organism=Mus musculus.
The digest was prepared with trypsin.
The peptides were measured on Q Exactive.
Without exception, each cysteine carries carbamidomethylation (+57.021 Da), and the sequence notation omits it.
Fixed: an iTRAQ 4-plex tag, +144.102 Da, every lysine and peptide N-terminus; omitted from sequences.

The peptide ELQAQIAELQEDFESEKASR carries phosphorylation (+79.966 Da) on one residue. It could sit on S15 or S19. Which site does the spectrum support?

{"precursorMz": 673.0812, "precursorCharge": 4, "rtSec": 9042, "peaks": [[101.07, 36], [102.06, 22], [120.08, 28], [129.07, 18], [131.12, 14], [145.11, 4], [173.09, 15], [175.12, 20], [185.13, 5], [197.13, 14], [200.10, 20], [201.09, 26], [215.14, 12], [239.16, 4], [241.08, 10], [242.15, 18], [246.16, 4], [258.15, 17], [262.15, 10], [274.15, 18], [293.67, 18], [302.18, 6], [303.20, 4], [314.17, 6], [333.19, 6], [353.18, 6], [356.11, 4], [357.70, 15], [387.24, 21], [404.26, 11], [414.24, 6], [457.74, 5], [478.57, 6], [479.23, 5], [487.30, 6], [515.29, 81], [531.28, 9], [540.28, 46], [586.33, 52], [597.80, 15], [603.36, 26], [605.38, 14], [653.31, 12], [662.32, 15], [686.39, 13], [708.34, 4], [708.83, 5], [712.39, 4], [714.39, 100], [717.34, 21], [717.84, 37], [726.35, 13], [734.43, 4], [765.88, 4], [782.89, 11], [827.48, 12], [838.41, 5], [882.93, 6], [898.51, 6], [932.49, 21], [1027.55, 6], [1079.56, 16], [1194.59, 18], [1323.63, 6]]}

The site of modification is S15; the peptide is ELQAQIAELQEDFES[Phospho]EKASR. A modification at S15 accounts for y2 at 262.15, y3 at 333.19 and y4 at 605.38, whereas one at S19 does not.

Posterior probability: 0.99
Peak labels:
* 101.07 = immonium Q
* 102.06 = immonium E
* 120.08 = immonium F
* 145.11 = whole tag
* 173.09 = internal AE-CO
* 175.12 = y1
* 185.13 = internal IA
* 200.10 = internal QA
* 201.09 = internal AE
* 242.15 = internal LQ
* 246.16 = a1
* 262.15 = y2
* 274.15 = b1
* 303.20 = y4++
* 314.17 = internal IAE
* 333.19 = y3
* 387.24 = b2
* 487.30 = a3
* 515.29 = b3
* 540.28 = y8-H3PO4++
* 586.33 = b4
* 597.80 = y9-H3PO4++
* 605.38 = y4
* 662.32 = y10-H3PO4++
* 686.39 = a5
* 714.39 = b5
* 726.35 = y11-H3PO4++
* 734.43 = y5
* 782.89 = y12-H3PO4++
* 827.48 = b6
* 882.93 = y14-H3PO4++
* 898.51 = b7
* 932.49 = y7-H3PO4
* 1027.55 = b8
* 1079.56 = y8-H3PO4
* 1194.59 = y9-H3PO4
* 1323.63 = y10-H3PO4